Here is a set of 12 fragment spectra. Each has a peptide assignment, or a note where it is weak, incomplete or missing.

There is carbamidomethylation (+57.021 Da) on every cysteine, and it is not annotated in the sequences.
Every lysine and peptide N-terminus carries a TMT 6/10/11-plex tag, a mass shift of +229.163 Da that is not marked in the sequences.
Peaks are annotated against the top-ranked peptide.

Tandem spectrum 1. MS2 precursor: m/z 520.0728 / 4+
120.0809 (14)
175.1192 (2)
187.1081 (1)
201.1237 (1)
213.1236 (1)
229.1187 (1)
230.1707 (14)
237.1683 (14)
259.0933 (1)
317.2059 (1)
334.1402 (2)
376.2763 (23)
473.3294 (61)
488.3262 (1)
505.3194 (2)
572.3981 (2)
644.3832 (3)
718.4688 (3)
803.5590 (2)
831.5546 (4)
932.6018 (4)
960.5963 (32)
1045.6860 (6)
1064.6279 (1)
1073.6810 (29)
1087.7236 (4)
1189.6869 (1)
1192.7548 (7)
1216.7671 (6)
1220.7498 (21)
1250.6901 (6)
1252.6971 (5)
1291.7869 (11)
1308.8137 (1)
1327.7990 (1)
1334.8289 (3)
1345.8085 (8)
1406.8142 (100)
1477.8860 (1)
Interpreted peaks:
* 376.2763 = y1
* 473.3294 = y2
* 237.1683 = y2²⁺
* 572.3981 = y3
* 718.4688 = b2
* 831.5546 = b3
* 960.5963 = b4
* 1073.6810 = b5
* 1220.7498 = b6
* 1291.7869 = b7
* 1406.8142 = b8
* 803.5590 = a3
* 932.6018 = a4
* 1045.6860 = a5
* 1192.7548 = a6
* 334.1402 = FAD internal
* 120.0809 = imm(F)
* 230.1707 = tag ion
Call: MKIELFADVVPK (99%)

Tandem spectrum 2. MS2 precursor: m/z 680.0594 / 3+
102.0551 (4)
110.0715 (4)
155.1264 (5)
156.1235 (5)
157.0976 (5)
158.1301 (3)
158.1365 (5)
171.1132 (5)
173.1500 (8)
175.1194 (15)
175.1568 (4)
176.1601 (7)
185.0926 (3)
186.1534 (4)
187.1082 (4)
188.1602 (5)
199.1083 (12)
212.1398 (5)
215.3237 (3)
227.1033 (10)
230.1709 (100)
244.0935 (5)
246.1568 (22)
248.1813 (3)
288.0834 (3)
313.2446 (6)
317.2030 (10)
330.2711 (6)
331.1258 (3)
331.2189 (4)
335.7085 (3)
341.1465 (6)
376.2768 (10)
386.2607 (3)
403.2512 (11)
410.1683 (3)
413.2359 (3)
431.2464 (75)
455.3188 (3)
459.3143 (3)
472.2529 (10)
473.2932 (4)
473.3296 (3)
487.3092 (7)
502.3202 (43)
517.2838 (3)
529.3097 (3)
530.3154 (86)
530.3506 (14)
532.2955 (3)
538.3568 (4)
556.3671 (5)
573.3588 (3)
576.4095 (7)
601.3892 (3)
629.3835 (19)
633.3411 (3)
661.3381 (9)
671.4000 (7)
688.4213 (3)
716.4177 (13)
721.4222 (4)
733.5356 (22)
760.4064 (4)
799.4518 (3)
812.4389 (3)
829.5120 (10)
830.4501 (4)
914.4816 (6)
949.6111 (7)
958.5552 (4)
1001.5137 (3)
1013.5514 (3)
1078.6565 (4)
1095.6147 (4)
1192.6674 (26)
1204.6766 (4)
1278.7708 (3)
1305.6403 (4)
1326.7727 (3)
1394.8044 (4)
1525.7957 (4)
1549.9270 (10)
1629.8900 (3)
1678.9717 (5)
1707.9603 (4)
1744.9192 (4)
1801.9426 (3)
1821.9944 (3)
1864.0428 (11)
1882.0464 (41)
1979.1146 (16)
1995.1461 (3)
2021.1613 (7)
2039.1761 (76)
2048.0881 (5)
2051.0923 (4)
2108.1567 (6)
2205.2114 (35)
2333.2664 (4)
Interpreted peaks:
* 376.2768 = y1
* 733.5356 = y2
* 949.6111 = y4
* 1078.6565 = y5
* 1278.7708 = y7
* 1707.9603 = y11
* 331.2189 = b1
* 532.2955 = b3
* 661.3381 = b4
* 760.4064 = b5
* 1305.6403 = b10
* 633.3411 = a4
* 102.0551 = imm(E)
* 230.1709 = tag ion
Call: TSNEVTVETDKK (90%)

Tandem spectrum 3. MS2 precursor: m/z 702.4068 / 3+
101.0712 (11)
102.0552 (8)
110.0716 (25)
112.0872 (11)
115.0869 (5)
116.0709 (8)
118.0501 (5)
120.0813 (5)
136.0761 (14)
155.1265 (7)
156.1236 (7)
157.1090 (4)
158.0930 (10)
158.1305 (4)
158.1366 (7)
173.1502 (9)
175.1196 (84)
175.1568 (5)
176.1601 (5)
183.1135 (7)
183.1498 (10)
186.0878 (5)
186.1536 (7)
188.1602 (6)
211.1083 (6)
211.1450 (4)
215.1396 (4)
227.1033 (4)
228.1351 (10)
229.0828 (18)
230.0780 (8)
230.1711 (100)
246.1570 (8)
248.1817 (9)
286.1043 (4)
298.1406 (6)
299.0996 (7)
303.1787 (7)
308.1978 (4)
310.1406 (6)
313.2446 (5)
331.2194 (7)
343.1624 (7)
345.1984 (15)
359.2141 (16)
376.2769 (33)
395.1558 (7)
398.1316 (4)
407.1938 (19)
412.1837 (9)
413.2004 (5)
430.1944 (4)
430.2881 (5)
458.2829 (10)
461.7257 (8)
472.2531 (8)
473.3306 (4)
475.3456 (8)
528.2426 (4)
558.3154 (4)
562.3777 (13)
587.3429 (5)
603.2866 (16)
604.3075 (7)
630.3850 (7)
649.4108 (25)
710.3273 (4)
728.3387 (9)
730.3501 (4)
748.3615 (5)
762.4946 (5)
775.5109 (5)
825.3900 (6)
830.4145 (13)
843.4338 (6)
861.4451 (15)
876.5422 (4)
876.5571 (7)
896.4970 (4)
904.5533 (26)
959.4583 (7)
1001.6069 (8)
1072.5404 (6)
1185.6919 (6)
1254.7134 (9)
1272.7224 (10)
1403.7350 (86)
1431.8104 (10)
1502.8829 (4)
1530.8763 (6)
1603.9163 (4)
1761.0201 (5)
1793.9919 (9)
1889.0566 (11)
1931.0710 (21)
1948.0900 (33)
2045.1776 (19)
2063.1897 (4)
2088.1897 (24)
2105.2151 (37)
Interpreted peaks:
* 175.1196 = y1
* 331.2194 = y2
* 1761.0201 = y12
* 345.1984 = b1
* 1431.8104 = b8
* 1530.8763 = b9
* 157.1090 = y1-H2O
* 158.0930 = y1-NH3
* 558.3154 = y4-NH3
* 1502.8829 = a9
* 2105.2151 = parent
* 101.0712 = imm(Q)
* 112.0872 = imm(R-NH3)
* 120.0813 = imm(F)
* 230.1711 = tag ion
Call: DVTLQKQCVPFRR (90%)

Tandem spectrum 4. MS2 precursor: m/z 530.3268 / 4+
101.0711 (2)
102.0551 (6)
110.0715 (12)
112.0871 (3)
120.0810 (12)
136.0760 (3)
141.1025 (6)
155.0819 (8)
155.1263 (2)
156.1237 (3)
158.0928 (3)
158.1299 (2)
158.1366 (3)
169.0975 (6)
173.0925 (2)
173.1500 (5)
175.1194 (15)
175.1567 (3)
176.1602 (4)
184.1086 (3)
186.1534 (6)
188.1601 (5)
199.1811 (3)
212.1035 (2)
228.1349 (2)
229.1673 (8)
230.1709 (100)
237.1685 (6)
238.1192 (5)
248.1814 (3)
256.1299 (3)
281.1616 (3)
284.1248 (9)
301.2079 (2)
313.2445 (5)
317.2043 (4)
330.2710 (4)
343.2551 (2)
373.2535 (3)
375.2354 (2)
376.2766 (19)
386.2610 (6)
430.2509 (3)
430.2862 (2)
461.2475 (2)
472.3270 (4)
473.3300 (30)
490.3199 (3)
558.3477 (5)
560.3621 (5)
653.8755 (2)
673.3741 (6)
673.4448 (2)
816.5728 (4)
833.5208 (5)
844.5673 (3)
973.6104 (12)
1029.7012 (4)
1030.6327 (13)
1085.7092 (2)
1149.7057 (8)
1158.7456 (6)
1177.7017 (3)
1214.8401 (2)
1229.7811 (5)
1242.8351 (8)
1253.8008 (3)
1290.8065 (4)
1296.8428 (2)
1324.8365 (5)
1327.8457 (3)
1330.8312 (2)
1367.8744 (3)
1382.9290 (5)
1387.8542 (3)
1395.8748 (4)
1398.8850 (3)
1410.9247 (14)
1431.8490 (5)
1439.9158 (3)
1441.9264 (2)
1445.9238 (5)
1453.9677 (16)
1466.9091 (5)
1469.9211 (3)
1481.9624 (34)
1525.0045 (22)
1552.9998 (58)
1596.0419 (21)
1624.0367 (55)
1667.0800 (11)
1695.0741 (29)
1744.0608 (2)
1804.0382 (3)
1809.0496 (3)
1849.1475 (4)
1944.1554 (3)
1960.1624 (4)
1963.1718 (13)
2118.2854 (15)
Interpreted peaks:
* 175.1194 = y1
* 375.2354 = y3
* 1445.9238 = y8
* 317.2043 = b1
* 430.2862 = b2
* 558.3477 = b3
* 673.3741 = b4
* 1744.0608 = b9
* 158.0928 = y1-NH3
* 2118.2854 = parent
* 101.0711 = imm(Q)
* 102.0551 = imm(E)
* 112.0871 = imm(R-NH3)
* 230.1709 = tag ion
Call: SLQDVKQKELSR (90%)

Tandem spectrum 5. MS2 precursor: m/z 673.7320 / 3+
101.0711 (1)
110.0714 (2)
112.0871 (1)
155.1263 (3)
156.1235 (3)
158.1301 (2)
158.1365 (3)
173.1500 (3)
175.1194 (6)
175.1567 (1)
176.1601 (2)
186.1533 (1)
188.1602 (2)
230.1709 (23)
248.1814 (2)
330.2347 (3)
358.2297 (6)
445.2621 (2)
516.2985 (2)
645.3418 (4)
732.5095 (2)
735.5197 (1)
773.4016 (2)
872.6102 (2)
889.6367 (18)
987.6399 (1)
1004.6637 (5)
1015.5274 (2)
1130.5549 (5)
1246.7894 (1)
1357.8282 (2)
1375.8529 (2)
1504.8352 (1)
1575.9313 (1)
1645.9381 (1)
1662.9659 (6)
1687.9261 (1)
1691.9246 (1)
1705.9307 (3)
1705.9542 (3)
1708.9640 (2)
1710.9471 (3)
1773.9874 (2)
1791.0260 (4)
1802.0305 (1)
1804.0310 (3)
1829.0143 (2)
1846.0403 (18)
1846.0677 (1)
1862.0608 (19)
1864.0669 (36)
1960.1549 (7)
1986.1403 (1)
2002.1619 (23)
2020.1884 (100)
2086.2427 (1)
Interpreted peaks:
* 175.1194 = y1
* 889.6367 = y3
* 1004.6637 = y4
* 1246.7894 = y6
* 358.2297 = b1
* 445.2621 = b2
* 516.2985 = b3
* 645.3418 = b4
* 773.4016 = b5
* 1015.5274 = b7
* 1130.5549 = b8
* 872.6102 = y3-NH3
* 987.6399 = y4-NH3
* 1357.8282 = y7-NH3
* 330.2347 = a1
* 101.0711 = imm(Q)
* 112.0871 = imm(R-NH3)
* 230.1709 = tag ion
Call: QSAEQLEDKKR (99%)

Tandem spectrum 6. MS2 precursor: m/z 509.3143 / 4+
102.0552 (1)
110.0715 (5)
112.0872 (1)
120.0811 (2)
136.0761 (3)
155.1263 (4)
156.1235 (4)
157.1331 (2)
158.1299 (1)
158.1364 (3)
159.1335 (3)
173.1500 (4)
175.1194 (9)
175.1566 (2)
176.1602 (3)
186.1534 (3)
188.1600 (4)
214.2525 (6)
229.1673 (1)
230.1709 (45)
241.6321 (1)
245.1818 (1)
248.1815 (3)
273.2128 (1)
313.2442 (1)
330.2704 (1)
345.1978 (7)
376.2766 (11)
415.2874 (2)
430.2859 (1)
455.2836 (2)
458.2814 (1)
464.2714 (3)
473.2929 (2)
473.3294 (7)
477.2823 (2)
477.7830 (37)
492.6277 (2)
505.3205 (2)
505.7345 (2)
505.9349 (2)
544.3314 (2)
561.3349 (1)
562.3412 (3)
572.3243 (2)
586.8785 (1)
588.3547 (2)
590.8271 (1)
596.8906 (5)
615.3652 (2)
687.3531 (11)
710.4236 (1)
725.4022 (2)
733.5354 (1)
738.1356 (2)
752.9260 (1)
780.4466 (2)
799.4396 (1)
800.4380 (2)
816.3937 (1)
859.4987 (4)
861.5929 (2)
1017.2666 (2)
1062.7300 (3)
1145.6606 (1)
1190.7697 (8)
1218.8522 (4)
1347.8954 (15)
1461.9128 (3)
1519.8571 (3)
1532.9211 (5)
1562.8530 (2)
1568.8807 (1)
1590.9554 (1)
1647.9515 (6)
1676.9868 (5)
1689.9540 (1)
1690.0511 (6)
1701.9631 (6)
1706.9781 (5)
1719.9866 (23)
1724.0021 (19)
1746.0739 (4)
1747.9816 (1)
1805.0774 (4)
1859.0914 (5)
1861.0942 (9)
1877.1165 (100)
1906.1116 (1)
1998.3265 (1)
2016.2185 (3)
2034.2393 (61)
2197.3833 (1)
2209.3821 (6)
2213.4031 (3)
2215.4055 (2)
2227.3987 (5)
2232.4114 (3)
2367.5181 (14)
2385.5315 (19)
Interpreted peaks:
* 376.2766 = y1
* 733.5354 = y2
* 245.1818 = y2³⁺
* 861.5929 = y3
* 1218.8522 = y4
* 1347.8954 = y5
* 1690.0511 = y8
* 345.1978 = b1
* 458.2814 = b2
* 572.3243 = b3
* 687.3531 = b4
* 816.3937 = b5
* 430.2859 = a2
* 544.3314 = a3
* 2034.2393 = parent
* 102.0552 = imm(E)
* 230.1709 = tag ion
Call: DLNDEKQKK (90%)

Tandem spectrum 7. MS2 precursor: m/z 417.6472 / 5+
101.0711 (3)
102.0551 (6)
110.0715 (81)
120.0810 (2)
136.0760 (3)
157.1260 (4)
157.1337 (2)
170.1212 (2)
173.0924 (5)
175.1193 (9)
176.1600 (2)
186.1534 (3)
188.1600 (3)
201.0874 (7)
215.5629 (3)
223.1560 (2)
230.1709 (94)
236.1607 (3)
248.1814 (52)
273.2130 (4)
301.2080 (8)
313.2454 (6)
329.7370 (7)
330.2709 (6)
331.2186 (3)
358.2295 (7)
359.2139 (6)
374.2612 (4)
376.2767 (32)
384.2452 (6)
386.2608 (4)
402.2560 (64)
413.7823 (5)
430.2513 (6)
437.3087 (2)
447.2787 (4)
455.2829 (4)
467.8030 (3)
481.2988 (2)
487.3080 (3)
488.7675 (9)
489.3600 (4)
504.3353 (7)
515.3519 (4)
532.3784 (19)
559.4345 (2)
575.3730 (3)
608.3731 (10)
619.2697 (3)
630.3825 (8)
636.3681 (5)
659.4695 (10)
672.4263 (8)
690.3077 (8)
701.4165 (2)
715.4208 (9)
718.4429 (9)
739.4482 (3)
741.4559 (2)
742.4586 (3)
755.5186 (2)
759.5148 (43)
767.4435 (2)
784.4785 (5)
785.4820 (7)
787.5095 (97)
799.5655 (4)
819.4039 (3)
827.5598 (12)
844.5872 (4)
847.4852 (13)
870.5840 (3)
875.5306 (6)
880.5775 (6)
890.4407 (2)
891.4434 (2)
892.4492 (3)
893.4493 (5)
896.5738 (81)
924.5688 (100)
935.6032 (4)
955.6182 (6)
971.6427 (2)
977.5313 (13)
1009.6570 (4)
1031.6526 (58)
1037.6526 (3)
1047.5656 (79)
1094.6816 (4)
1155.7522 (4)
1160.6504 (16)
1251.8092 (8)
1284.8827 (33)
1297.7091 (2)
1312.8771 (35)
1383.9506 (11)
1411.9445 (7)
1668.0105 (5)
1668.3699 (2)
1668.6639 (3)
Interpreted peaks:
* 376.2767 = y1
* 532.3784 = y2
* 718.4429 = y4
* 847.4852 = y5
* 488.7675 = y6²⁺
* 1047.5656 = y7
* 1160.6504 = y8
* 1297.7091 = y9
* 359.2139 = b1
* 430.2513 = b2
* 787.5095 = b3
* 924.5688 = b4
* 1037.6526 = b5
* 515.3519 = y2-NH3
* 630.3825 = y3-NH3
* 701.4165 = y4-NH3
* 331.2186 = a1
* 402.2560 = a2
* 759.5148 = a3
* 896.5738 = a4
* 1009.6570 = a5
* 173.0924 = AE-CO internal
* 201.0874 = AE internal
* 102.0551 = imm(E)
* 110.0715 = imm(H)
* 230.1709 = tag ion
Call: EAKHIAEEADRK (99%)

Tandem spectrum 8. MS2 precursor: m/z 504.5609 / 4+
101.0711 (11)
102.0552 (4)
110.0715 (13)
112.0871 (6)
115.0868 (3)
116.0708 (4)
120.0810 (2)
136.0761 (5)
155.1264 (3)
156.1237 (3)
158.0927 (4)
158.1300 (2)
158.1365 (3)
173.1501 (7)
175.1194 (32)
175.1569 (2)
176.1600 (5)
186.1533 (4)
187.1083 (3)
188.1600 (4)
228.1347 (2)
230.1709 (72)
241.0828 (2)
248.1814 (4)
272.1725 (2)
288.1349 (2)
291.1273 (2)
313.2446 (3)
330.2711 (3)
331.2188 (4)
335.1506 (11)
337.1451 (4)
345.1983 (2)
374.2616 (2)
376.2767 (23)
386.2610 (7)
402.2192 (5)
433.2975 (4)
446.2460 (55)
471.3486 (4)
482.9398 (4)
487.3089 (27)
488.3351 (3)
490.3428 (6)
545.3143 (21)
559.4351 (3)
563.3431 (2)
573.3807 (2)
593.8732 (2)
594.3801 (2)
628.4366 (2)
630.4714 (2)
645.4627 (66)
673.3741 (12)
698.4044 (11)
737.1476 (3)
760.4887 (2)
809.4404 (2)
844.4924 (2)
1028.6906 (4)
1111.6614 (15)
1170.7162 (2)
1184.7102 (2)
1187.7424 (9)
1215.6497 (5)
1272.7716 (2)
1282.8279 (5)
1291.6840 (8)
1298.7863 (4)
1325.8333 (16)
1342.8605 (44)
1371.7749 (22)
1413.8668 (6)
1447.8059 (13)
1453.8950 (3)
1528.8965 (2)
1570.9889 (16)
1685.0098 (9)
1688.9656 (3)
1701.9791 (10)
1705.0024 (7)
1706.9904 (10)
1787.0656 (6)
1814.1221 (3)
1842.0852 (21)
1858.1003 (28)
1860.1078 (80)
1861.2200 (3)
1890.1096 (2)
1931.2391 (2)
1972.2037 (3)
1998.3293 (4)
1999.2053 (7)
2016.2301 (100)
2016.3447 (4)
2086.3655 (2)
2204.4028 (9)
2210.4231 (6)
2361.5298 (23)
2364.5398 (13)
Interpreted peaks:
* 175.1194 = y1
* 645.4627 = y3
* 760.4887 = y4
* 1342.8605 = y8
* 1685.0098 = y11
* 331.2188 = b1
* 446.2460 = b2
* 545.3143 = b3
* 673.3741 = b4
* 1184.7102 = b7
* 158.0927 = y1-NH3
* 628.4366 = y3-NH3
* 1325.8333 = y8-NH3
* 1453.8950 = y9-NH3
* 809.4404 = b6-H2O
* 698.4044 = PGKAD internal
* 101.0711 = imm(Q)
* 112.0871 = imm(R-NH3)
* 230.1709 = tag ion
Call: TDVQPGKADLKR (99%)

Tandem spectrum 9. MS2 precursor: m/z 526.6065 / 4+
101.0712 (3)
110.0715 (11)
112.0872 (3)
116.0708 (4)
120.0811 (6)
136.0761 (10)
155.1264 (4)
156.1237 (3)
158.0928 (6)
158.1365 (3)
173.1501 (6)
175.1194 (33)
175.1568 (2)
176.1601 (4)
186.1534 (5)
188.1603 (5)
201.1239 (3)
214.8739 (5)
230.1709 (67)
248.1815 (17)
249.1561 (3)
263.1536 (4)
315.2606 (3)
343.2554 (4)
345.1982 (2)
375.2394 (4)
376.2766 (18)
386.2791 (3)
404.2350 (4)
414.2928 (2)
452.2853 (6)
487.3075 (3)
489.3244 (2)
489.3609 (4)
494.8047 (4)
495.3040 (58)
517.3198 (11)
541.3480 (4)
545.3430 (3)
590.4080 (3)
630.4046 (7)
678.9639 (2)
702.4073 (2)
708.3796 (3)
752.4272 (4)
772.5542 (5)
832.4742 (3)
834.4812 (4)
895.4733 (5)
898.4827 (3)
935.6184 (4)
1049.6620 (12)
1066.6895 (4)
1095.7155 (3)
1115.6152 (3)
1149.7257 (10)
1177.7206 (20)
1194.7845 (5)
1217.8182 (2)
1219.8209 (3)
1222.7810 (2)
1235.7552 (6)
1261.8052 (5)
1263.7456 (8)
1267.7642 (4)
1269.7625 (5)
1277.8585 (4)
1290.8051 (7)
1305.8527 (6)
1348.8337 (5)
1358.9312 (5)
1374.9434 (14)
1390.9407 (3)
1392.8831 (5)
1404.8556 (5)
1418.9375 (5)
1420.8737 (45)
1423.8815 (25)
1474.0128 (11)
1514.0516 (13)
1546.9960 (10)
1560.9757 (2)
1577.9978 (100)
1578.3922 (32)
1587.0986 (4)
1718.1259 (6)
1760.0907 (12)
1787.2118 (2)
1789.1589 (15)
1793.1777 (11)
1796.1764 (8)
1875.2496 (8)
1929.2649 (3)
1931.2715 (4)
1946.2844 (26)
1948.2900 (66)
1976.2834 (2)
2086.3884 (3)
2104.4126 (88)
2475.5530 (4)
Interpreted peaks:
* 376.2766 = y1
* 1374.9434 = y6
* 1474.0128 = y7
* 1587.0986 = y8
* 1787.2118 = y10
* 404.2350 = b2
* 517.3198 = b3
* 630.4046 = b4
* 489.3244 = a3
* 230.1709 = tag ion
Call: SSLLVGNLKKK (90%)

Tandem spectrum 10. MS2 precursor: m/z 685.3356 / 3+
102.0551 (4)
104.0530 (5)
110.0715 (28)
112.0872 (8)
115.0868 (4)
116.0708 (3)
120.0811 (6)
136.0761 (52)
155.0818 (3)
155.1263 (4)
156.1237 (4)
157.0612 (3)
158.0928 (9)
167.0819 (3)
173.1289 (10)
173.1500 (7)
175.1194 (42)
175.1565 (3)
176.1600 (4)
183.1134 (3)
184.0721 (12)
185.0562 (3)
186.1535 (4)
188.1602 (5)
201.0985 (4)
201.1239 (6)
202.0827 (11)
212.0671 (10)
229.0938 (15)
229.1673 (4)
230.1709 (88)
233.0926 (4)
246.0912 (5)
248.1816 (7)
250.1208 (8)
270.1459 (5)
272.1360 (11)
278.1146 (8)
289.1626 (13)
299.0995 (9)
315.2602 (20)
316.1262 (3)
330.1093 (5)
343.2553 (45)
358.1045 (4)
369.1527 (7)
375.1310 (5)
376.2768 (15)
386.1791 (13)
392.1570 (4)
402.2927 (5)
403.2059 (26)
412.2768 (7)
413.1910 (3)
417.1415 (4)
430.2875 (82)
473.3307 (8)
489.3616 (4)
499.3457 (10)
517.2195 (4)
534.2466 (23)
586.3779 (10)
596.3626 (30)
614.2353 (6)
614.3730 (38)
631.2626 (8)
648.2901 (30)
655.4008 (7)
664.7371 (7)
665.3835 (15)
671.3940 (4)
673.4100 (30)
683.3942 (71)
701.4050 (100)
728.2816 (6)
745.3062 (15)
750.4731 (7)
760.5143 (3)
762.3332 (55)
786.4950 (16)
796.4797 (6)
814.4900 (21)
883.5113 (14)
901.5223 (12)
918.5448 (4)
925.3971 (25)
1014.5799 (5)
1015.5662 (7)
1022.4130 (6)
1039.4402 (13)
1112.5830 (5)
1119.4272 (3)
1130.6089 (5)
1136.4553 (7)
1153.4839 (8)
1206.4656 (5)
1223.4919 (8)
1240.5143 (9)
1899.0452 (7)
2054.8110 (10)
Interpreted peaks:
* 175.1194 = y1
* 289.1626 = y2
* 403.2059 = y3
* 534.2466 = y4
* 648.2901 = y5
* 762.3332 = y6
* 925.3971 = y7
* 1039.4402 = y8
* 1153.4839 = y9
* 1240.5143 = y10
* 343.2553 = b1
* 430.2875 = b2
* 614.3730 = b4
* 701.4050 = b5
* 814.4900 = b6
* 901.5223 = b7
* 1015.5662 = b8
* 158.0928 = y1-NH3
* 272.1360 = y2-NH3
* 386.1791 = y3-NH3
* 517.2195 = y4-NH3
* 631.2626 = y5-NH3
* 745.3062 = y6-NH3
* 1022.4130 = y8-NH3
* 1136.4553 = y9-NH3
* 1223.4919 = y10-NH3
* 412.2768 = b2-H2O
* 596.3626 = b4-H2O
* 683.3942 = b5-H2O
* 796.4797 = b6-H2O
* 883.5113 = b7-H2O
* 1112.5830 = b9-NH3
* 315.2602 = a1
* 402.2927 = a2
* 499.3457 = a3
* 586.3779 = a4
* 673.4100 = a5
* 786.4950 = a6
* 173.1289 = SL-CO internal
* 183.1134 = SL-H2O internal
* 184.0721 = SN-H2O internal
* 201.0985 = NN-CO internal
* 201.1239 = SL internal
* 202.0827 = SN internal
* 229.0938 = NN internal
* 246.0912 = NM internal
* 250.1208 = NY-CO internal
* 278.1146 = NY internal
* 316.1262 = SNN internal
* 392.1570 = NNY internal
* 104.0530 = imm(M)
* 112.0872 = imm(R-NH3)
* 136.0761 = imm(Y)
* 230.1709 = tag ion
Call: ISPSSLSNNYNNMNNR (99%)

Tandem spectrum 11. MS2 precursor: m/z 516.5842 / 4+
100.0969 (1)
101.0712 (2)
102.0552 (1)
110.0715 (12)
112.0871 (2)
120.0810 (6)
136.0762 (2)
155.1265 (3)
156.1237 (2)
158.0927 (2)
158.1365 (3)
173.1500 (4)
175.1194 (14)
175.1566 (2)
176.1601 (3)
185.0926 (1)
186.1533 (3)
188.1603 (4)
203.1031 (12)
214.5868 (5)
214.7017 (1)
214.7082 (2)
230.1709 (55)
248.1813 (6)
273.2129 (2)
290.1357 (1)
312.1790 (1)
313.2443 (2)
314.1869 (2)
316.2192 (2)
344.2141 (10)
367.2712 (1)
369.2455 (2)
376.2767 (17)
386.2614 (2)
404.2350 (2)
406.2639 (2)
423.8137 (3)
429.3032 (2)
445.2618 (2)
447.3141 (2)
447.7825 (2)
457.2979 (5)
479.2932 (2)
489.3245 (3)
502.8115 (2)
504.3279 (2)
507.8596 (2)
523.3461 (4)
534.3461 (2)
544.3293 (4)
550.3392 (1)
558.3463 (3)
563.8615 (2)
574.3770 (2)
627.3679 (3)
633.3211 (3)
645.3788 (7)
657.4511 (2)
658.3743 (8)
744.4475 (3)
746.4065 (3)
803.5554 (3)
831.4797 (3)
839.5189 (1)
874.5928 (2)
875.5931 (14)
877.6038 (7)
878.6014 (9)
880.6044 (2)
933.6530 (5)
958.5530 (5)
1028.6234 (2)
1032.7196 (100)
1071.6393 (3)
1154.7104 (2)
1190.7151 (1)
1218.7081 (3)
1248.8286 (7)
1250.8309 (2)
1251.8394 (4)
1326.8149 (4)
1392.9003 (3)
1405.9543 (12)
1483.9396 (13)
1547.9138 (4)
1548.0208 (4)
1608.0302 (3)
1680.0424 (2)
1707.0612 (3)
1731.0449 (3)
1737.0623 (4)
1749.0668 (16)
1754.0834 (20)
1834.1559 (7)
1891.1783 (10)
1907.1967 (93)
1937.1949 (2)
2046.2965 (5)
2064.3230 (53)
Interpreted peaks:
* 376.2767 = y1
* 523.3461 = y2
* 880.6044 = y3
* 1405.9543 = y6
* 344.2141 = b1
* 457.2979 = b2
* 544.3293 = b3
* 658.3743 = b4
* 316.2192 = a1
* 429.3032 = a2
* 120.0810 = imm(F)
* 230.1709 = tag ion
Call: NLSNPAKKFK (90%)

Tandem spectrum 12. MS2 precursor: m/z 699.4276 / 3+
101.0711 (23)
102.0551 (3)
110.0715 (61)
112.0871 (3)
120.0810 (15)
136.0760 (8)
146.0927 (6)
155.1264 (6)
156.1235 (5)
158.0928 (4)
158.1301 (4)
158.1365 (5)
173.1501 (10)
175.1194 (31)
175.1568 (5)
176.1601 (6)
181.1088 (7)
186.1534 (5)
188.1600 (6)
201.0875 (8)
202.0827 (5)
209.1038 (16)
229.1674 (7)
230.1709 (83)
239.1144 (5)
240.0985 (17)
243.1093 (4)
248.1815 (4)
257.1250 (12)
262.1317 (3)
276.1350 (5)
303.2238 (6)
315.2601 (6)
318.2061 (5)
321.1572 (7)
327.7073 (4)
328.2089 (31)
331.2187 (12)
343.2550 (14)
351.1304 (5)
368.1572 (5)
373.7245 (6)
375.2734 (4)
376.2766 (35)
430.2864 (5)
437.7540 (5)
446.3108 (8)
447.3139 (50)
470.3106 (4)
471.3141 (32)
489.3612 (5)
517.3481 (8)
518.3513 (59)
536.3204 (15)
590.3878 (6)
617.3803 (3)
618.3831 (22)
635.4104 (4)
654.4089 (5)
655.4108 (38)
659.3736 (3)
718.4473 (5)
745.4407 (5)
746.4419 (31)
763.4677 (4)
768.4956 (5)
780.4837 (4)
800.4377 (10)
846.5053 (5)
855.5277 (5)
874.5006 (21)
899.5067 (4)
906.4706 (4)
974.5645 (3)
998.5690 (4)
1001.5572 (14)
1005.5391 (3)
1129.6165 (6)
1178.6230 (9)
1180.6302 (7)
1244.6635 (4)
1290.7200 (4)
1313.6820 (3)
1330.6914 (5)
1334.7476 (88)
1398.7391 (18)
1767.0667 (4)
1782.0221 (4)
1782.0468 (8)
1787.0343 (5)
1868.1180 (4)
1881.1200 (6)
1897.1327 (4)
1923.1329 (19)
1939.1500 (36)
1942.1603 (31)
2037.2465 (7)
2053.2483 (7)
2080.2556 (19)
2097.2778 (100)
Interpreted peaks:
* 175.1194 = y1
* 331.2187 = b1
* 158.0928 = y1-NH3
* 768.4956 = b5-H2O
* 303.2238 = a1
* 101.0711 = imm(Q)
* 102.0551 = imm(E)
* 112.0871 = imm(R-NH3)
* 136.0760 = imm(Y)
* 230.1709 = tag ion
Call: TQTLLKEYKER (60%)

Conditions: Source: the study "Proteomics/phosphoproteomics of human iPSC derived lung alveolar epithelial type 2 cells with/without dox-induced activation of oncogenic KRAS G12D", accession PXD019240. Origin (species): Homo sapiens. Proteins were digested with trypsin. The peptides were measured on Q Exactive HF-X. Multiply charged fragments may be listed at their singly charged m/z, since the data were charge-deconvoluted.